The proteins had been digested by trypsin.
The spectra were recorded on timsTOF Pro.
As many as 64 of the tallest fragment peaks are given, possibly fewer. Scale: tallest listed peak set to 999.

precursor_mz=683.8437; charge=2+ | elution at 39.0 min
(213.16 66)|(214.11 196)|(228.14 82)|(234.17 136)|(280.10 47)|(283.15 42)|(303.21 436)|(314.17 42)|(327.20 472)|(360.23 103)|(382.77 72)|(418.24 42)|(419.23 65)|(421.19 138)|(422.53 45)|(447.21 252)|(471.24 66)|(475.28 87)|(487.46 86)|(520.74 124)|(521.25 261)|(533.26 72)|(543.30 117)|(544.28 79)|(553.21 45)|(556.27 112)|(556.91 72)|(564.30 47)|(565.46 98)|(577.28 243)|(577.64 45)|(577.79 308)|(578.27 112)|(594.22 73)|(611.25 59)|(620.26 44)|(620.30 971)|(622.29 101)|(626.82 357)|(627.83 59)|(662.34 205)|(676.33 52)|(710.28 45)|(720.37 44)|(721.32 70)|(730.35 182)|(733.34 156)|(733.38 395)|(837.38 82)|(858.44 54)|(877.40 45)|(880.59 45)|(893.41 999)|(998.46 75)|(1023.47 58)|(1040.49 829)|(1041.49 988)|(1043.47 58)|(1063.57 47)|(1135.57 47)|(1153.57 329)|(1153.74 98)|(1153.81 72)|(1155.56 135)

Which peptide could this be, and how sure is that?
#1 [+43.0058]-AVLFC[+57.0215]LSDDKR 0.85

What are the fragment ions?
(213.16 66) internal VL|(214.11 196) b2|(228.14 82) ?|(234.17 136) ?|(280.10 47) ?|(283.15 42) ?|(303.21 436) y2|(314.17 42) ?|(327.20 472) b3|(360.23 103) internal VLF|(382.77 72) ?|(418.24 42) y3|(419.23 65) ?|(421.19 138) internal LFC[+57.0215]|(422.53 45) ?|(447.21 252) y7^2+|(471.24 66) ?|(475.28 87) ?|(487.46 86) ?|(520.74 124) y8^2+|(521.25 261) ?|(533.26 72) y4|(543.30 117) ?|(544.28 79) ?|(553.21 45) ?|(556.27 112) ?|(556.91 72) ?|(564.30 47) ?|(565.46 98) ?|(577.28 243) y9^2+|(577.64 45) ?|(577.79 308) y9^2+ isotope|(578.27 112) ?|(594.22 73) ?|(611.25 59) ?|(620.26 44) ?|(620.30 971) y5|(622.29 101) ?|(626.82 357) y10^2+|(627.83 59) ?|(662.34 205) ?|(676.33 52) ?|(710.28 45) ?|(720.37 44) ?|(721.32 70) ?|(730.35 182) ?|(733.34 156) ?|(733.38 395) y6|(837.38 82) ?|(858.44 54) ?|(877.40 45) ?|(880.59 45) ?|(893.41 999) y7|(998.46 75) ?|(1023.47 58) y8-17|(1040.49 829) y8|(1041.49 988) y8 isotope|(1043.47 58) ?|(1063.57 47) ?|(1135.57 47) y9-18|(1153.57 329) y9|(1153.74 98) ?|(1153.81 72) ?|(1155.56 135) ?

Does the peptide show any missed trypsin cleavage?
1 missed, following K10.